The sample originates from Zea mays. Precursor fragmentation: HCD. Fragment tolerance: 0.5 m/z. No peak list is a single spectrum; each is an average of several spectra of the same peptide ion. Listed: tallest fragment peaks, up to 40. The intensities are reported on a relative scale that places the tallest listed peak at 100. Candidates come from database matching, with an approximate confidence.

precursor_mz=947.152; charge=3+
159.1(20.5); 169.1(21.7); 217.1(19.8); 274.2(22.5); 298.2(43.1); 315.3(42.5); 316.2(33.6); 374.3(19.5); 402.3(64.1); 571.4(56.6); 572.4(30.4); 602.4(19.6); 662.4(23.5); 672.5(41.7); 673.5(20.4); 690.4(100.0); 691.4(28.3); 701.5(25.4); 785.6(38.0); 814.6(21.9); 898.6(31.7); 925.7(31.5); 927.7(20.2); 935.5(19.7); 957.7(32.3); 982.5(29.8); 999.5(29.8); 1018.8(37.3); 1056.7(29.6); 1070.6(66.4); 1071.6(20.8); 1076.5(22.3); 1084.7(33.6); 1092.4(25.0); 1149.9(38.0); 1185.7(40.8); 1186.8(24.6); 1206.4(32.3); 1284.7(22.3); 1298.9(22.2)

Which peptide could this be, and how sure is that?
VSEILDFWGDNAGHLTWLLTPAEVR, 99%

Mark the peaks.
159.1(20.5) ?; 169.1(21.7) b2-H2O+; 217.1(19.8) ?; 274.2(22.5) y2+; 298.2(43.1) b3-H2O+; 315.3(42.5) ?; 316.2(33.6) ?; 374.3(19.5) ?; 402.3(64.1) ?; 571.4(56.6) y5+; 572.4(30.4) ?; 602.4(19.6) ?; 662.4(23.5) ?; 672.5(41.7) y6+; 673.5(20.4) y6+ isotope; 690.4(100.0) ?; 691.4(28.3) ?; 701.5(25.4) ?; 785.6(38.0) y7+; 814.6(21.9) ?; 898.6(31.7) y8+; 925.7(31.5) y17++; 927.7(20.2) ?; 935.5(19.7) ?; 957.7(32.3) ?; 982.5(29.8) ?; 999.5(29.8) ?; 1018.8(37.3) y18++; 1056.7(29.6) ?; 1070.6(66.4) ?; 1071.6(20.8) ?; 1076.5(22.3) ?; 1084.7(33.6) y9+; 1092.4(25.0) y19++; 1149.9(38.0) y20++; 1185.7(40.8) y10+; 1186.8(24.6) y10+ isotope; 1206.4(32.3) y21++; 1284.7(22.3) ?; 1298.9(22.2) y11+

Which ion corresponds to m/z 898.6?
The signal at m/z 898.6 is annotated y8+: the last 8 residues (LLTPAEVR), charge 1+.

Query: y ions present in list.
y2, y5, y6, y7, y8, y9, y10, y11, y17, y18, y19, y20 and y21.